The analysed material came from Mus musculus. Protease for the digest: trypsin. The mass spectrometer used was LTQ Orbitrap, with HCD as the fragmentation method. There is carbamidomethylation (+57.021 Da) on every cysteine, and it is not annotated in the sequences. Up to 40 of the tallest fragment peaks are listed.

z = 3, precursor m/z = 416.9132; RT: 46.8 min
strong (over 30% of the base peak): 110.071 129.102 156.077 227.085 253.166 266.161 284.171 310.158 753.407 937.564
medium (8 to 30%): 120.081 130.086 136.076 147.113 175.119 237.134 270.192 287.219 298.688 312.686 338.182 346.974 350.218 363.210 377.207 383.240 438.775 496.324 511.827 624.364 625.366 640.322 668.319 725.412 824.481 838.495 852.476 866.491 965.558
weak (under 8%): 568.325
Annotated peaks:
110.071 → H immonium
129.102 → y1-H2O
130.086 → y1-NH3
147.113 → y1
237.134 → internal VH
253.166 → b2-NH3
266.161 → y2-H2O
270.192 → b2
284.171 → y2
312.686 → b3^2
350.218 → internal LVH
377.207 → b4^2
383.240 → y3
496.324 → y4
568.325 → y7^2
624.364 → b3
625.366 → y5
640.322 → internal RK[+226.0776]E
725.412 → a4
753.407 → b4
838.495 → a5
866.491 → b5
937.564 → a6
965.558 → b6
Possible sequences: {"LRK[+226.0776]ELVHK": "very likely, 90%"}
Mods: biotinylation on K3
Monoisotopic mass: 1247.7172 Da
Error: +0.4 ppm
Explained intensity: 68%
Bonds covered: 7 of 7
Protein's organism: Mus musculus
Neutral mass: 1247.718 Da
Residues the ladder does not order: none